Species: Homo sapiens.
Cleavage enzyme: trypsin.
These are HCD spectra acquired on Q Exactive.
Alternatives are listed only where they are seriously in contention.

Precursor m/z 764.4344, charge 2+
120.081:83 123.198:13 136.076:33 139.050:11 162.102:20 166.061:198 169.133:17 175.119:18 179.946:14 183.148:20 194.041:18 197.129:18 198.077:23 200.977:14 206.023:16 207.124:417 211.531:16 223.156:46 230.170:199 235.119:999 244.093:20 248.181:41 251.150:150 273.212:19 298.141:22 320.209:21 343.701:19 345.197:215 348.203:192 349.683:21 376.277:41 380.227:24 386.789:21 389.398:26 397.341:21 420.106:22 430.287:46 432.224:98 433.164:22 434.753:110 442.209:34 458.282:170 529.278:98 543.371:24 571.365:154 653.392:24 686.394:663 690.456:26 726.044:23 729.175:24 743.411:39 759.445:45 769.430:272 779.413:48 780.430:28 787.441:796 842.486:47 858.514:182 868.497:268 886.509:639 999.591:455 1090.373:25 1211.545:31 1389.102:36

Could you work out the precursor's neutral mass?
The calculation (m/z − 1.00728) × 2 returns 1526.854 Da.

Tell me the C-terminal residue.
It is tyrosine (Y).

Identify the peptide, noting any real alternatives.
[+229.1629]-DLLDTVLPHLY
Confidence: 99%

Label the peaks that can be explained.
PH internal 235.119, b_5 787.441, b_4 686.394, b_6 886.509, b_7 999.591, PH-CO internal 207.124, b_5-H2O 769.430, b_6-H2O 868.497, b_1 345.197, intact tag 230.170, LPH internal 348.203, a_6 858.514, b_2 458.282, b_3 571.365, HL internal 251.150, y_4 529.278, y_3 432.224, y_7 842.486, a_2 430.287, HL-CO internal 223.156, a_5 759.445, Imm-Y 136.076, a_3 543.371